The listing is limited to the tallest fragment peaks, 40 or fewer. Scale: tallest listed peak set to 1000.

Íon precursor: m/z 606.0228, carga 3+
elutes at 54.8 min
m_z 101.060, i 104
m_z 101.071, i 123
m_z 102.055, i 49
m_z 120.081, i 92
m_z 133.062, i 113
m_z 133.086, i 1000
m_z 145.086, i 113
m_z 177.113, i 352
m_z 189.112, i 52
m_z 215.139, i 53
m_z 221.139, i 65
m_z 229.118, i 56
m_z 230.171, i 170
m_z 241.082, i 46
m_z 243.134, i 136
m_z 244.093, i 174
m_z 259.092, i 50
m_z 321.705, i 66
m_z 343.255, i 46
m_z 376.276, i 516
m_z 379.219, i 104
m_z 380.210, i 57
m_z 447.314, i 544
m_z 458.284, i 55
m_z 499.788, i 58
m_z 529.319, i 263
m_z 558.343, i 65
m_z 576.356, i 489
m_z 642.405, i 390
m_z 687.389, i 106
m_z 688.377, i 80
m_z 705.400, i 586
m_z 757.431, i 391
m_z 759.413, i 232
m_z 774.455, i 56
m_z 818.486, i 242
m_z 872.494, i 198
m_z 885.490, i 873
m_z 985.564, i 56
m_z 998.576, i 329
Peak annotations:
m/z 101.071: immonium Q
m/z 102.055: immonium E
m/z 215.139: int LE-CO
m/z 229.118: int LD
m/z 230.171: intact tag
m/z 241.082: int EE-H2O
m/z 243.134: int LE
m/z 244.093: int DQ
m/z 259.092: int EE
m/z 343.255: b1
m/z 376.276: y1
m/z 447.314: y2
m/z 458.284: b2
m/z 529.319: b3
m/z 558.343: y3-H2O
m/z 576.356: y3
m/z 642.405: b4
m/z 687.389: y4-H2O
m/z 688.377: y4-NH3
m/z 705.400: y4
m/z 757.431: b5
m/z 818.486: y5
m/z 885.490: b6
m/z 998.576: b7
Peptide call: (+229.16)-LDALDQLLEEAK(+229.16)
P(correct): 99%
PTMs: a TMT 6/10/11-plex tag on the N-terminus and a TMT 6/10/11-plex tag on K12
Calculated mass: 1815.0395 Da
Precursor mass error: +3.9 ppm
Intensity explained: 68%

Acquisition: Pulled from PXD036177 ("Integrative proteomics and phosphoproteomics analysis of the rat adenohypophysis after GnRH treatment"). Derived from Rattus norvegicus. The sample: material: adenohypophysis; multiplexed conditions: negative control and GnRH (gonadorelin) treated. Protein digestion was performed with trypsin. Mass spectrometer Q Exactive HF, fragmentation HCD.